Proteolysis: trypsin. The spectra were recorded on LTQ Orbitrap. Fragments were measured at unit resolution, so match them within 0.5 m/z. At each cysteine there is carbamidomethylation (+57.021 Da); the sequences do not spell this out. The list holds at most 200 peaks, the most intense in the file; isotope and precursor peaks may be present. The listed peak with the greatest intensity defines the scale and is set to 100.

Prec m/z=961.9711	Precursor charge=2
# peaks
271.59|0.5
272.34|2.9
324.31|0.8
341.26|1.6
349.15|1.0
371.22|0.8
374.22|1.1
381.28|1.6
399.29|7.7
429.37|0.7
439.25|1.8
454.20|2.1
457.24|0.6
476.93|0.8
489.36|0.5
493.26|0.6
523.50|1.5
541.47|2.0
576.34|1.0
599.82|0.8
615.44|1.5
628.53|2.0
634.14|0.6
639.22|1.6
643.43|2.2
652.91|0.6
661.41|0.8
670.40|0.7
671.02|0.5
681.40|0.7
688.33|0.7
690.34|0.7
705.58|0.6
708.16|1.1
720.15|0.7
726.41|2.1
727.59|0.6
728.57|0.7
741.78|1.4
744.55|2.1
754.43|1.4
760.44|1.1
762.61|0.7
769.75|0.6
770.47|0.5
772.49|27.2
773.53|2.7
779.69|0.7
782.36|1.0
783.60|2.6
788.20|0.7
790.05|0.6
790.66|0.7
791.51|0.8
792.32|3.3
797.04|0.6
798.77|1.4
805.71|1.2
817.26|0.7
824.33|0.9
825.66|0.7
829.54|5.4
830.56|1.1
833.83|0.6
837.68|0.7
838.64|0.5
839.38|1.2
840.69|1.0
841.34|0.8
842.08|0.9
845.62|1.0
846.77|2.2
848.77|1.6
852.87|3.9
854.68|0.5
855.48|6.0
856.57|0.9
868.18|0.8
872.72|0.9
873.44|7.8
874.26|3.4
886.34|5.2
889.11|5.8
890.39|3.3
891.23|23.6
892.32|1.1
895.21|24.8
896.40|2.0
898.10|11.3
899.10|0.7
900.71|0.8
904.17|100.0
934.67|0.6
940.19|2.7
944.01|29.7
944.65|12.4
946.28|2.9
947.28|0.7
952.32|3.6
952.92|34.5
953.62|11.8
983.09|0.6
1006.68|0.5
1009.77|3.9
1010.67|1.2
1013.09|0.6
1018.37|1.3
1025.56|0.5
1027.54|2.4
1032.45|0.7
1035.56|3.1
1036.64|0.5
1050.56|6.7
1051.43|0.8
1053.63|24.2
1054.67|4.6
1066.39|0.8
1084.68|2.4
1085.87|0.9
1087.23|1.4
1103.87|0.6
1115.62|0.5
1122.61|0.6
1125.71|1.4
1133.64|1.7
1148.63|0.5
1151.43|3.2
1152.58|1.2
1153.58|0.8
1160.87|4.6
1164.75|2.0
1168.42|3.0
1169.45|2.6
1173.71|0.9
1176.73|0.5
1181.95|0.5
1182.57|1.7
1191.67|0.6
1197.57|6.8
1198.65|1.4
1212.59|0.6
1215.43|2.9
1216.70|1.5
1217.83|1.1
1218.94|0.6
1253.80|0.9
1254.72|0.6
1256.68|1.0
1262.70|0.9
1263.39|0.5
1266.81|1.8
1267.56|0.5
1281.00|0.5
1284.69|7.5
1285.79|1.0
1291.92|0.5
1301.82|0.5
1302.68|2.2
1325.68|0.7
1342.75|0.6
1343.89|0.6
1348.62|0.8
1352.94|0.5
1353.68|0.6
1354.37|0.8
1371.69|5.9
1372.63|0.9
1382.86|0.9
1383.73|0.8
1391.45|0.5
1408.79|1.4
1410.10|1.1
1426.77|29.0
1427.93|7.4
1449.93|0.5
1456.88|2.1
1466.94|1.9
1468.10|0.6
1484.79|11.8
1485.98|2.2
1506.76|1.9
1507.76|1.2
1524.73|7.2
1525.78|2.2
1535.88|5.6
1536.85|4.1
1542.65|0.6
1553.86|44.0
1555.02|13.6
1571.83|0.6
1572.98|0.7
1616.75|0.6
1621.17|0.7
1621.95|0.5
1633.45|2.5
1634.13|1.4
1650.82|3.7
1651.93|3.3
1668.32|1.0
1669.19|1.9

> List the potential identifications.
(ac)-SLRPFETPGGLSSLS(ph)PR
Certainty: 0.99

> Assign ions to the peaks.
272.34 y(2), 399.29 b(3), 454.20 y(4)-98, 643.43 b(5), 726.41 y(6), 727.59 y(6) isotope, 744.55 a(6), 772.49 b(6), 773.53 b(6) isotope, 873.44 b(7), 874.26 b(7) isotope, 952.92 prec-18^2+, 1027.54 b(9), 1050.56 y(10), 1051.43 y(10) isotope, 1053.63 y(11)-98, 1054.67 y(11)-98 isotope, 1084.68 b(10), 1085.87 b(10) isotope, 1197.57 b(11), 1198.65 b(11) isotope, 1284.69 b(12), 1285.79 b(12) isotope, 1371.69 b(13), 1372.63 b(13) isotope, 1426.77 y(14)-98, 1427.93 y(14)-98 isotope, 1456.88 a(14), 1484.79 b(14), 1485.98 b(14) isotope, 1524.73 y(14), 1525.78 y(14) isotope, 1553.86 b(15)-98, 1555.02 b(15)-98 isotope, 1650.82 b(16)-98

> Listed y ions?
y2, y6, y10 and y14.